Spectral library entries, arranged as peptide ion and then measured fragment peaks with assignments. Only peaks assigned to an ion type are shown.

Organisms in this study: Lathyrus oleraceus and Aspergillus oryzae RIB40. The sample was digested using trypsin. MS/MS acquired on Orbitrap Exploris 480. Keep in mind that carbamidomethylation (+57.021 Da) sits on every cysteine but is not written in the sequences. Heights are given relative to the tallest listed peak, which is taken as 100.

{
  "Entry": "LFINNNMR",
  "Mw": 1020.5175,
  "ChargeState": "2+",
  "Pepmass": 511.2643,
  "mass_to_charge": [120.081, 175.119, 229.093, 233.165, 261.160, 403.175, 420.203, 517.225, 534.247, 631.264, 648.290, 744.351, 761.374, 908.443],
  "intensity": [63, 7, 3, 76, 30, 3, 5, 4, 11, 9, 69, 6, 100, 24],
  "label": ["imm(F)", "y1", "int. NN", "a2", "b2", "y3-17", "y3", "y4-17", "y4", "y5-17", "y5", "y6-17", "y6", "y7"]
}
Est. probability: 99%

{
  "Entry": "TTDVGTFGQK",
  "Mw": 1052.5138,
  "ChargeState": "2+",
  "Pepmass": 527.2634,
  "mass_to_charge": [129.102, 130.086, 141.066, 147.113, 157.097, 158.092, 159.077, 175.108, 185.092, 186.087, 203.102, 217.082, 300.119, 318.130, 332.193, 479.261, 580.311, 637.332, 736.401, 833.421, 851.426, 952.474],
  "intensity": [13, 48, 7, 12, 21, 7, 7, 61, 17, 6, 40, 9, 23, 30, 17, 14, 9, 81, 40, 6, 100, 14],
  "label": ["y1-18", "y1-17", "int. GT-18", "y1", "int. VG", "int. GQ-28", "int. GT", "a2", "b2-18", "int. GQ", "b2", "int. TD", "b3-18", "b3", "y3", "y4", "y5", "y6", "y7", "y8-18", "y8", "y9"]
}
Est. probability: 99%

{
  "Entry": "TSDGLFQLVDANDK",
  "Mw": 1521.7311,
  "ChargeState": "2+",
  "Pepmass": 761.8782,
  "mass_to_charge": [120.081, 147.113, 161.092, 171.076, 189.088, 361.134, 376.187, 389.221, 447.221, 456.212, 562.250, 661.319, 774.403, 885.426, 902.458, 1049.527],
  "intensity": [28, 44, 22, 16, 29, 28, 30, 22, 40, 22, 56, 66, 50, 29, 45, 100],
  "label": ["imm(F)", "y1", "a2", "b2-18", "b2", "b4", "y3", "int. LFQ", "y4", "b5-18", "y5", "y6", "y7", "y8-17", "y8", "y9"]
}
Est. probability: 90%

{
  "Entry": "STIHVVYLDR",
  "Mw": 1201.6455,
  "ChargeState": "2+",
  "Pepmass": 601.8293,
  "mass_to_charge": [136.076, 161.092, 175.119, 189.087, 209.140, 237.135, 251.149, 290.147, 403.227, 411.237, 421.219, 439.229, 451.248, 507.789, 520.289, 538.301, 566.295, 665.364, 764.435, 800.428, 901.488],
  "intensity": [14, 9, 33, 10, 12, 21, 9, 19, 8, 22, 7, 46, 84, 8, 8, 33, 23, 91, 100, 8, 54],
  "label": ["imm(Y)", "a2", "y1", "b2", "int. HV-28", "int. HV", "int. IH", "y2", "y3", "a4", "b4-18", "b4", "y7(2+)", "y8(2+)", "b5-18", "b5", "y4", "y5", "y6", "b7", "y7"]
}
Est. probability: 99%